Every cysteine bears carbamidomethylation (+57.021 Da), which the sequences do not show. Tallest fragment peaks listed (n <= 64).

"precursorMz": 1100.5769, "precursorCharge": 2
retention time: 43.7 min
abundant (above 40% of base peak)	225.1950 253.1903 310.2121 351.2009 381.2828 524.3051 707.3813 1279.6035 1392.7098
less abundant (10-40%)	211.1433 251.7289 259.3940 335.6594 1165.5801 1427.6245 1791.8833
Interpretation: [+26.0157]-LIGVDVNAINITEDREQFK
Estimated probability: 0.35
Competing matches: -
Precursor neutral mass: 2199.139 Da
Ion assignments:
m/z 707.3813: y5
m/z 1165.5801: y9
m/z 1392.7098: y11
m/z 1791.8833: y15
m/z 253.1903: b2
m/z 310.2121: b3
m/z 524.3051: b5
m/z 225.1950: a2

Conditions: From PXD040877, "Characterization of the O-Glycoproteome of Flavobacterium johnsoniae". Species of origin: Flavobacterium johnsoniae UW101. Conditions of this sample: strain: UW101; material: soluble fraction; extract: SDS-PAGE gel bands, trypsin digest. Peptides were produced with trypsin as the protease. Spectrometer: Orbitrap Fusion Lumos.